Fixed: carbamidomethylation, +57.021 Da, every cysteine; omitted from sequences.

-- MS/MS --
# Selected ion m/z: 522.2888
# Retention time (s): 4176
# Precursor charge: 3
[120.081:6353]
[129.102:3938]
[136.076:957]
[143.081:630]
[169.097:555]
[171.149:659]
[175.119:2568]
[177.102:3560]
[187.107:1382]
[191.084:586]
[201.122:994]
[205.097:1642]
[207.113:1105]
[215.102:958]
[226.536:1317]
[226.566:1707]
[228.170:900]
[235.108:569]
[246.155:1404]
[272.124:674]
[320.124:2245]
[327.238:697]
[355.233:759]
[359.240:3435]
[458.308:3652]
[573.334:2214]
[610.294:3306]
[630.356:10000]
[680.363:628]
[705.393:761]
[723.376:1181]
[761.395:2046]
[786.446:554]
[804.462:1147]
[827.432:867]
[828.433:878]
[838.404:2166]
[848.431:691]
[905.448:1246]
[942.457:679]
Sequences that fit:
1. VKVVSFGSMGDVLAR (very strong)
Mods: none | Calculated monoisotopic mass: 1563.8443 Da | Neutral mass: 1563.845 Da | Order not fixed by the main ion series: V1-K2, V4-F6
Fragment assignments: 120.081 -> F immonium | 169.097 -> int VS-H2O | 175.119 -> y1 | 177.102 -> int FG-CO | 187.107 -> int VS | 205.097 -> int FG | 207.113 -> int SF-CO | 215.102 -> int DV | 228.170 -> b2 | 235.108 -> int SF | 246.155 -> y2 | 272.124 -> int GDV | 327.238 -> b3 | 359.240 -> y3 | 458.308 -> y4 | 573.334 -> y5 | 630.356 -> y6 | 761.395 -> y7 | 786.446 -> b8-H2O | 804.462 -> b8 | 848.431 -> y8 | 905.448 -> y9

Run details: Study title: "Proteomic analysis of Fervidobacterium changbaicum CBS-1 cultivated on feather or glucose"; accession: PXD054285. In terms of species, the sample is from Fervidobacterium changbaicum. Comparative shotgun proteomics of the thermophilic bacterium Fervidobacterium changbaicum CBS-1 grown anaerobically on chicken feather or glucose as sole carbon source. Cellular proteome and exoproteome were analysed to find enzymes involved in feather keratin degradation. Recorded for this sample: strain: CBS-1; genome: CP026721. Proteins were cut into peptides with trypsin. What were the spectra measured on? Orbitrap Exploris 480.